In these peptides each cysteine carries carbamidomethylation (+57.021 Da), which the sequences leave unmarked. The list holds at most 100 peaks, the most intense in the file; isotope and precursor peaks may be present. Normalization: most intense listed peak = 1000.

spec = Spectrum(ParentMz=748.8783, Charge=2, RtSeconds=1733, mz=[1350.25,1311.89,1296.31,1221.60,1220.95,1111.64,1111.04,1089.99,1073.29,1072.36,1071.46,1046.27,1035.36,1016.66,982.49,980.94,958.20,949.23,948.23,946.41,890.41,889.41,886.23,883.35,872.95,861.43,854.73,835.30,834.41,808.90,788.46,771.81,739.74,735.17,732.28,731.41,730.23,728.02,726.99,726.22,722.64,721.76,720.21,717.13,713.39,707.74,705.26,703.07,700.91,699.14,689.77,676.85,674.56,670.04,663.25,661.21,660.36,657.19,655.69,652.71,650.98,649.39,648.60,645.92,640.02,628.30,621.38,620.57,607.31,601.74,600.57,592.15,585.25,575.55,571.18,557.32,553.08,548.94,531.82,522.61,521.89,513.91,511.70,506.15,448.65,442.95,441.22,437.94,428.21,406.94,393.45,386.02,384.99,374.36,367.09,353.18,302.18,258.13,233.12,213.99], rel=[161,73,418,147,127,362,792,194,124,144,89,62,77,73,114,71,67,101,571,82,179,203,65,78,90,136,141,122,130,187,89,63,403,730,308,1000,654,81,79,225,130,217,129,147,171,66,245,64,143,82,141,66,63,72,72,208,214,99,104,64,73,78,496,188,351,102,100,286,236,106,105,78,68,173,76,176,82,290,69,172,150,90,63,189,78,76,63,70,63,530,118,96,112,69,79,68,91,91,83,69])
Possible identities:
#1 SLGQYNVQTVMEK - 0.99
Intensity explained: 32% | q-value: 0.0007 | Taxon: Trichococcus patagoniensis | Residues the ladder does not order: M11-E12
Marked peaks:
- b3, 258.13
- y3, 406.94
- y4, 506.15
- b5, 548.94
- y5, 607.31
- y11++, 648.60
- b6, 663.25
- y12++, 705.26
- y6-H2O, 717.13
- y6, 735.17
- precursor-H2O++, 739.74
- y7, 834.41
- y8, 948.23
- y8 isotope, 949.23
- b10-H2O, 1072.36
- y9, 1111.64
- y11, 1296.31
- b12, 1350.25

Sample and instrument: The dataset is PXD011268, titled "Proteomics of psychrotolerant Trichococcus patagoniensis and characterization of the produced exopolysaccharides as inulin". The sample is from Trichococcus patagoniensis. The sample: strain: DSM 18806T; material: cells; treatment: growth at 0 °C; extract: French press lysate, in-gel tryptic digest; fraction: gel slice b. enzyme=trypsin. Acquired on LTQ Orbitrap with CID. MS2 resolution: low (0.5 m/z tolerance).